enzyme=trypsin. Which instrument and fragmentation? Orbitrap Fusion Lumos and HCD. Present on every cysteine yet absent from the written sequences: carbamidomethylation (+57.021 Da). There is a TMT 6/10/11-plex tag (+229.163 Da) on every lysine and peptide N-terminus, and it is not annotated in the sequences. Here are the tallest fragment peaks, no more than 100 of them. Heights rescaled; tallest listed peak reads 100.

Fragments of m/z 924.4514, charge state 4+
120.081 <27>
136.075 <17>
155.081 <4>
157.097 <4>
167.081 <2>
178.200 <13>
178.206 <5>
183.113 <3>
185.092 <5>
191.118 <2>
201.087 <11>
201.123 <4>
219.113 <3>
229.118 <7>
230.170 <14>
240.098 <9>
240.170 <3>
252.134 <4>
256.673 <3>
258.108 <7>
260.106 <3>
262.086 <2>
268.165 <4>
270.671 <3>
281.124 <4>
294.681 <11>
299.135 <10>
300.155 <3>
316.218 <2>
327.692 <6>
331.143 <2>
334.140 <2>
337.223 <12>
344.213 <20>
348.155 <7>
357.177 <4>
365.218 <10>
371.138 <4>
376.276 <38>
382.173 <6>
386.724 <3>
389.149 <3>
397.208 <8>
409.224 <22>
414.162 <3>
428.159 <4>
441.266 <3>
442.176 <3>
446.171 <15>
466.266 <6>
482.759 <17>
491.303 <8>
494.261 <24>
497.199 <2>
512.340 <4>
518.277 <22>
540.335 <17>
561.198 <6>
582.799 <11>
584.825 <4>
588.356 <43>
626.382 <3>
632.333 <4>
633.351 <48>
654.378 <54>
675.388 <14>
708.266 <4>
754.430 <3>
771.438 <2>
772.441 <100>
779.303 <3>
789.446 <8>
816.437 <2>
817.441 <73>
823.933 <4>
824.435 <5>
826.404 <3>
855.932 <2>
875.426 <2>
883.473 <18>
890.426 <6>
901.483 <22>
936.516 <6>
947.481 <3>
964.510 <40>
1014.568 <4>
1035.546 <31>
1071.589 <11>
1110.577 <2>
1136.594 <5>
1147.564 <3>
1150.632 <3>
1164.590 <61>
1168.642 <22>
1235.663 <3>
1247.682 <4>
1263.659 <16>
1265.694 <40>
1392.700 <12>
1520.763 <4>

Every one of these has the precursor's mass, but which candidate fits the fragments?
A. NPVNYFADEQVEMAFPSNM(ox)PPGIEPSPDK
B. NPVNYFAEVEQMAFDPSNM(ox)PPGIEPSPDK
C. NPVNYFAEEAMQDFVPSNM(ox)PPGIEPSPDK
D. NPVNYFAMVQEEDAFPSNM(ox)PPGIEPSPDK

Candidate B. Matches among the b and y ions: 22 for A, 26 for B, 23 for C and 22 for D.

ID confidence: 95%
Peak labels: 120.081 = imm. F, 136.075 = imm. Y, 155.081 = int. PG, 157.097 = int. PS-CO, 167.081 = int. PS-H2O, 185.092 = int. PS, 191.118 = int. FA-CO, 201.087 = int. AE, 201.123 = int. EV-CO, 219.113 = int. FA, 229.118 = int. EV, 230.170 = cleaved tag, 240.098 = int. EQ-H2O, 252.134 = int. PPG, 258.108 = int. EQ, 260.106 = int. QM, 262.086 = int. NM(ox), 268.165 = int. PGI, 281.124 = int. PSN-H2O, 294.681 = y3^2, 299.135 = int. PSN, 300.155 = int. AEV, 316.218 = a1, 331.143 = int. QMA, 334.140 = int. AFD, 344.213 = b1, 348.155 = int. FAE, 357.177 = int. VEQ, 365.218 = int. PPGI, 371.138 = int. EQM-H2O, 376.276 = y1, 386.724 = y5^2, 389.149 = int. EQM, 397.208 = int. PGIE, 414.162 = int. DPSN, 441.266 = b2, 446.171 = int. PSNM(ox), 491.303 = y2, 494.261 = int. PPGIE, 512.340 = a3, 540.335 = b3, 584.825 = y9^2, 588.356 = y3, 626.382 = a4, 633.351 = y10^2, 654.378 = b4, 675.388 = y4, 754.430 = y5-H2O, 772.441 = y5, 789.446 = a5, 817.441 = b5, 823.933 = y14-CH4SO^2, 824.435 = y14-CH4SO^2+i, 855.932 = y14^2, 883.473 = y6-H2O, 901.483 = y6, 936.516 = a6, 947.481 = b6-NH3, 964.510 = b6, 1014.568 = y7, 1035.546 = b7, 1071.589 = y8, 1136.594 = a8, 1147.564 = b8-NH3, 1150.632 = y9-H2O, 1164.590 = b8, 1168.642 = y9, 1235.663 = a9, 1247.682 = y10-H2O, 1263.659 = b9, 1265.694 = y10, 1392.700 = b10, 1520.763 = b11